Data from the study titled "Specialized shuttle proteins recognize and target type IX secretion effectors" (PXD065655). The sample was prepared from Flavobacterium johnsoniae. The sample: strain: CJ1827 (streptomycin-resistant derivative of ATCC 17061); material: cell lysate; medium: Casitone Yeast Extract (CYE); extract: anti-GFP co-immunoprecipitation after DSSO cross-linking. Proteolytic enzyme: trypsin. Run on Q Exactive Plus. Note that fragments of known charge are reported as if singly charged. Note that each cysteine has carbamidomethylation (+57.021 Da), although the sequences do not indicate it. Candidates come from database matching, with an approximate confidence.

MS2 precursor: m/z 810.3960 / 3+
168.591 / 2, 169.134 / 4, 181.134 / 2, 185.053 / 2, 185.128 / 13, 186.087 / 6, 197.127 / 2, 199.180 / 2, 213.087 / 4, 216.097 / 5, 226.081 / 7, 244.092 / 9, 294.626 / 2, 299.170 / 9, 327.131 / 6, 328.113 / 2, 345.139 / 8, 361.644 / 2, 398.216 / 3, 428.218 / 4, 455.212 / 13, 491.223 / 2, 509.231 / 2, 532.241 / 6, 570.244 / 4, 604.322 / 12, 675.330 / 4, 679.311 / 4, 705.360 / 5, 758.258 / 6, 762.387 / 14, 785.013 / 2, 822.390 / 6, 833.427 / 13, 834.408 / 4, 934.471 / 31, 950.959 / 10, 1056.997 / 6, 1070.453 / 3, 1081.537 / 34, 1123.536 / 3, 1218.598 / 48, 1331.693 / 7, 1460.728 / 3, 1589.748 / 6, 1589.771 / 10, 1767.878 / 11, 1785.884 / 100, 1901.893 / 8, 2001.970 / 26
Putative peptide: LANETDPVEEIHFTAGTPFNAR
Probability correct: 99%
Mods: none | Share of listed intensity explained: 87% | Bond coverage: 15 of 21 | Neutral mass: 2428.166 Da | Residues whose order the peaks leave open: L1-A2, P7-V8, P18-R22
Assigned peaks: int(PV-28) at 169.134, b2 at 185.128, int(AN) at 186.087, int(PV) at 197.127, int(DP) at 213.087, int(NE-28) at 216.097, int(NE-18) at 226.081, int(NE) at 244.092, b3 at 299.170, int(NET-18) at 327.131, int(NET) at 345.139, int(IHF) at 398.216, b4 at 428.218, int(PVEE) at 455.212, y5 at 604.322, y6 at 705.360, y7 at 762.387, b8-18 at 822.390, y8 at 833.427, b15(2+) at 834.408, y9 at 934.471, y17(2+) at 950.959, y19-18(2+) at 1056.997, y10 at 1081.537, y11 at 1218.598, y12 at 1331.693, y13 at 1460.728, y14 at 1589.771, y16-18 at 1767.878, y16 at 1785.884, y18 at 2001.970